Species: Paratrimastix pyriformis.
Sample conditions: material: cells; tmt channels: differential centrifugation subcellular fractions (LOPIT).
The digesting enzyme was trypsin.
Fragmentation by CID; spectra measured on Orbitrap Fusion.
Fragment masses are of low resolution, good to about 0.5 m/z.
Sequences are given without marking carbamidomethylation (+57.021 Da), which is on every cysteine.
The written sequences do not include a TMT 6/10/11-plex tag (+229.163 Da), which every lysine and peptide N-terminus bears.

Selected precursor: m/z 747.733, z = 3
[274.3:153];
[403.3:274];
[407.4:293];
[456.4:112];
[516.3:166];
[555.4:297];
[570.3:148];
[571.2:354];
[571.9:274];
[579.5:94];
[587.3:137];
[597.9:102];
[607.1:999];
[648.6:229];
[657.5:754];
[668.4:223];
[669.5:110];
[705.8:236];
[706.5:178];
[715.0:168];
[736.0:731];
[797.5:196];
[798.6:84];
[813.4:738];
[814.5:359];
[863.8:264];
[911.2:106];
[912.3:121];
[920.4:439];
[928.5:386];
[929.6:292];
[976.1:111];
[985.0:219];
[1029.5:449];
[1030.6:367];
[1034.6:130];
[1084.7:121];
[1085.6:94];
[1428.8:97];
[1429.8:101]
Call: LLVLEDGN[+0.9840]GATDPEALEVR
Reliability: highly likely, 95%
Modifications: deamidation on N8 | Intensity explained: 86% | From protein: DOMON domain-containing protein (PAPYR_83, A0ABQ8UWN4) | Protein positions: 192-210 | Precursor neutral mass: 2240.177 Da | Residues the ladder does not order: L1-L2, D6-N8, P13-E14, V18-R19
Annotation:
274.3	y2+
403.3	y3+
407.4	y7++
456.4	b2+
516.3	y4+
555.4	b3+
570.3	y5-NH3+ or y11-H2O++
571.2	b9++
579.5	y11++
587.3	y5+
597.9	b10-H2O++
607.1	b10++
648.6	b11-H2O++
657.5	b11++
668.4	b4+
669.5	b4+ isotope
705.8	b12-H2O++
715.0	b12++
797.5	b5+
798.6	b5+ isotope
813.4	y7+
814.5	y7+ isotope
863.8	b15++
911.2	b16-H2O++
920.4	b16++
928.5	y8+
929.6	y8+ isotope
985.0	b17++
1029.5	y9+
1030.6	y9+ isotope
1084.7	b8+
1085.6	b8+ isotope
1428.8	b12+
1429.8	b12+ isotope